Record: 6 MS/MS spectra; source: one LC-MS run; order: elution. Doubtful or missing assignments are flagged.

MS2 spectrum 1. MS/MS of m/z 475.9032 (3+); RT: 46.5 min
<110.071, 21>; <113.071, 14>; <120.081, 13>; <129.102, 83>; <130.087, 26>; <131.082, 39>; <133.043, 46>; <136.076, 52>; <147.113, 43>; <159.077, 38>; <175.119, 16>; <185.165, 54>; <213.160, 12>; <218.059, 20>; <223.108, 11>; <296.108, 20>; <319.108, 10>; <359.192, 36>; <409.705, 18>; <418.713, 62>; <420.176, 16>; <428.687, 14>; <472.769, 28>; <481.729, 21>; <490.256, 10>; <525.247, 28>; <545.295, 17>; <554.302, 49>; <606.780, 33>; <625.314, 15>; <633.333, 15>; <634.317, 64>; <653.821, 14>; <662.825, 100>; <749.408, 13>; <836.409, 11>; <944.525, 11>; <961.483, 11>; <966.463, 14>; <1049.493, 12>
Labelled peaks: immonium Y 136.076, y1 175.119, a2 185.165, b2 213.160, y8(2+) 481.729, y9(2+) 525.247, y10(2+) 606.780, y5 633.333, y9 1049.493
Peptide call: IVYSAEESKENR with an M+1 precursor (75%)

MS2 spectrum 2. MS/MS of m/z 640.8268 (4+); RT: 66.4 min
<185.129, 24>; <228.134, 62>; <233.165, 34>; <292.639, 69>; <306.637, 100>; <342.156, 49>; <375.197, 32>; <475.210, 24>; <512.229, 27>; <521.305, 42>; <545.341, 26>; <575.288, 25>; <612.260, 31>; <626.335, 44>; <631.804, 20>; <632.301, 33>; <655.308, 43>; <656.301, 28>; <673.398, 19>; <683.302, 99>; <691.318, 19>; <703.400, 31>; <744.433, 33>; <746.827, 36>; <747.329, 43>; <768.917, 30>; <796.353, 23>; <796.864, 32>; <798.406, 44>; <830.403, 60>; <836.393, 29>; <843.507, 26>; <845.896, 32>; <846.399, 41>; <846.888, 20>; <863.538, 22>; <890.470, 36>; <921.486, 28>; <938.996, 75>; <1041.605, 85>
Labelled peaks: int(VGA) 228.134, b5(2+) 306.637, b6(2+) 342.156, b4 475.210, b9(2+) 512.229, y10(2+) 521.305, y5 545.341, b5 612.260, y18(3+) 626.335, a6 655.308, y6 673.398, b6 683.302, b13(2+) 691.318, y14(2+) 703.400, y7 744.433, y15(2+) 768.917, y8 843.507, y17(2+) 890.470, y18(2+) 938.996, y10 1041.605
Peptide call: RC(+57.02)GTHAPGWMVGAHPTVAQGLVTR with an M+1 precursor (75%) or RC(+57.02)GTHAPGWMVGAHPTVAQGIVTR with an M+1 precursor (25%)

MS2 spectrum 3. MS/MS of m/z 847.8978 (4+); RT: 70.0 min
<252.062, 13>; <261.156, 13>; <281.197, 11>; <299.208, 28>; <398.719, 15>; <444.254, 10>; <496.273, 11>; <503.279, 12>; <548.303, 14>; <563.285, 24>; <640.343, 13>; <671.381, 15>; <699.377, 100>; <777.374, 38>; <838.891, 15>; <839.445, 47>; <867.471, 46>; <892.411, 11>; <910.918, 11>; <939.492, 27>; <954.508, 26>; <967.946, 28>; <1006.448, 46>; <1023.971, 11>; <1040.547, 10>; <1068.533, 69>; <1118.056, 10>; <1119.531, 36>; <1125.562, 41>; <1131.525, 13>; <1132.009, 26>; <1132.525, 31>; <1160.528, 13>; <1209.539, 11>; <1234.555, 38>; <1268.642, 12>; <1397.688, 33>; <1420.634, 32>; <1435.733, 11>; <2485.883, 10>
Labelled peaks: b8(2+) 398.719, b4 444.254, y5 548.303, b12(2+) 563.285, a7 671.381, b7 699.377, y7 777.374, b9 867.471, y8 892.411, y16(2+) 910.918, b10 954.508, y17(2+) 967.946, y9 1006.448, a11 1040.547, b11 1068.533, y10 1119.531, b12 1125.562, y20(2+) 1131.525, y11 1234.555, y12 1420.634
Peptide call: LSSRPSAPASNGPTENGTELWDINDNDSGKEK with an M+2 precursor (50%) or LSSRPSAPASNGPTEN(+0.98)GTELWDINDNDSGKEK with an M+1 precursor (45%)

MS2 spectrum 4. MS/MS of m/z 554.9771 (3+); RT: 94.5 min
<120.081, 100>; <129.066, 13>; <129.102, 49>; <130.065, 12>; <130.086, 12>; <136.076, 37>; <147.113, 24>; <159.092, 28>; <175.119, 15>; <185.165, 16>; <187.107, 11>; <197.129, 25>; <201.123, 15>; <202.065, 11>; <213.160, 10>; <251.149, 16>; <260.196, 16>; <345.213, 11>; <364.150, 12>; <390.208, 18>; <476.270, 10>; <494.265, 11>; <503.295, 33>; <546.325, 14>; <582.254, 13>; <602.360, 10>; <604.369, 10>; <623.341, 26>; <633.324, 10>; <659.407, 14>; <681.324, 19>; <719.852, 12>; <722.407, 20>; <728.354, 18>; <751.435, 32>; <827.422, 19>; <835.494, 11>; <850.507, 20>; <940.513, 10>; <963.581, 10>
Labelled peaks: b2-18(2+) 120.081, y1-18 129.102, y1-17 130.086, y1 147.113, y2 260.196, int(FTD) 364.150, y4 476.270, y5 623.341, y6 722.407, b7 728.354, b8 827.422, y7 835.494, b9 940.513
Peptide call: KQIGADDVLVFTDIK with an M+1 precursor (99%)
PTMs: none
Intensity explained: 42%
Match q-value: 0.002

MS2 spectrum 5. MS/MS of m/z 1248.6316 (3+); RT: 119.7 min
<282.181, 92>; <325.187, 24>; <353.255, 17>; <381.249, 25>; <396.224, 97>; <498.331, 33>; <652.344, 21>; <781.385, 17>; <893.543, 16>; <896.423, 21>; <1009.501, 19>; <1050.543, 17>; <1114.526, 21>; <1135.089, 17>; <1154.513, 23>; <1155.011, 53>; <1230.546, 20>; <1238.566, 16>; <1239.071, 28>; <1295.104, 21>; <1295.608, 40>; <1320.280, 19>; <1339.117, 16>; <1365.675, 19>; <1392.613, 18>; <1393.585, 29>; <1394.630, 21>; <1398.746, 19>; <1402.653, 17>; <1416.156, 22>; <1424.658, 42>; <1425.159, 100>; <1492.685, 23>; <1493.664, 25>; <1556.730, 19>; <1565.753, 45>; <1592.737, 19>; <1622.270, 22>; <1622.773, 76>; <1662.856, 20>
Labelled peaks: int(PAL) 282.181, int(INP) 325.187, int(PLAV) 381.249, int(NPAL) 396.224, y5 498.331, b6 652.344, b7 781.385, y9 893.543, b8 896.423, b9 1009.501, b21(2+) 1154.513, b21(2+) M+1 1155.011, b23(2+) 1238.566, b23(2+) M+1 1239.071, b24(2+) 1295.104, b24(2+) M+1 1295.608, b27-17(2+) 1416.156, b27(2+) 1424.658, b27(2+) M+1 1425.159, b30-17(2+) 1556.730, b31(2+) 1622.270, b31(2+) M+1 1622.773
Peptide call: KGGFVYEDLC(+57.02)SGKENATSYSNPALSATPAINPLAVV with an M+3 precursor (60%) or KGGFVYEDLC(+57.02)SGKENATSYSN(+0.98)PALSATPAINPLAVV with an M+2 precursor (15%) or KGGFVYEDLC(+57.02)SGKEN(+0.98)ATSYSNPALSATPAINPLAVV with an M+2 precursor (15%)

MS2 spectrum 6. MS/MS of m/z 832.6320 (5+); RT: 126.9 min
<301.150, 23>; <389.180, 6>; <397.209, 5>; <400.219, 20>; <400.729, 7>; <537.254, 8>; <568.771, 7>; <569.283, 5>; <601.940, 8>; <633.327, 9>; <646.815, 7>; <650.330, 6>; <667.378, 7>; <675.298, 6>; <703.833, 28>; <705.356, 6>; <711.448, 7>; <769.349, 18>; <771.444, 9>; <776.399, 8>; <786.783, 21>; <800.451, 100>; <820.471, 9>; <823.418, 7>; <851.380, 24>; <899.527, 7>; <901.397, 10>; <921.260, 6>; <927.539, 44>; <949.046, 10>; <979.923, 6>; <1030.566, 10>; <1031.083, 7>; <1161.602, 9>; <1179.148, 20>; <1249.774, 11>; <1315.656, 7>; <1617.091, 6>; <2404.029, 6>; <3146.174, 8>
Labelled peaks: int(NSV) 301.150, int(ASQL) 400.219, b10(2+) 568.771, b12(2+) 646.815, b13(2+) 703.833, b14(2+) 769.349, y16(2+) 820.471, b16(2+) 901.397, y9 927.539, y19(2+) 949.046, y20(2+) 1030.566, y23(2+) 1179.148
Peptide call: ARPC(+57.02)THVAQDVGNMYTPSLYGSLVSLLNSVPASQLAGKR with an M+1 precursor (60%)

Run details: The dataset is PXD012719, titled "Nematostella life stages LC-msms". The sample is from Nematostella vectensis. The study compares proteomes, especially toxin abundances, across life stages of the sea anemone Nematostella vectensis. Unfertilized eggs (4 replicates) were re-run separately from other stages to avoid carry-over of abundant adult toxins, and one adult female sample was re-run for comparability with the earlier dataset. Proteolysis was carried out with trypsin. For these measurements the instrument was Q Exactive and fragmentation was done by HCD.